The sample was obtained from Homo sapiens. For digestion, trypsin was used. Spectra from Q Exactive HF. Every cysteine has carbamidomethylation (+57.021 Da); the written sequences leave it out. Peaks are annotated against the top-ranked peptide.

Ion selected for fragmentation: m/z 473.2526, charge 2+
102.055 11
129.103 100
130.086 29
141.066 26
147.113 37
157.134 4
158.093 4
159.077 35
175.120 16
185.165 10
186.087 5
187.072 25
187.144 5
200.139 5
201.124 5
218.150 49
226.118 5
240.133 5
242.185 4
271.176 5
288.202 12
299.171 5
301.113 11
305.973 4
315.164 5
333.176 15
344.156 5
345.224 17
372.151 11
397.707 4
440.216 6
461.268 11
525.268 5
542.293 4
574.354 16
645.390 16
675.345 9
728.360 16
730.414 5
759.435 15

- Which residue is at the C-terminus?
  K = lysine.

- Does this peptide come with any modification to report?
  None to report.

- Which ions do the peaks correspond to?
  147.113  y1 +K
218.150  y2 +A
333.176  y3 +D
461.268  y4 +K
574.354  y5 +L
645.390  y6 +A
759.435  y7 +N
187.072  b2 +GE
301.113  b3 +N
372.151  b4 +A
728.360  b7 +LKD
129.103  y1-H2O
130.086  y1-NH3
200.139  y2-H2O
201.124  y2-NH3
315.164  y3-H2O
159.077  a2
344.156  a4
158.093  NA-CO internal
186.087  NA internal
242.185  LK internal
299.171  NAL internal
102.055  imm(E)

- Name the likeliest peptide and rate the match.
    GENALKDAK, 99%

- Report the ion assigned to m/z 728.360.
  m/z 728.360 is assigned as b7, that is, the first 7 residues (GENALKD), charge 1+.

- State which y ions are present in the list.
  y1, y2, y3, y4, y5, y6 and y7.

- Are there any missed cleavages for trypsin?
  1 missed, following K6.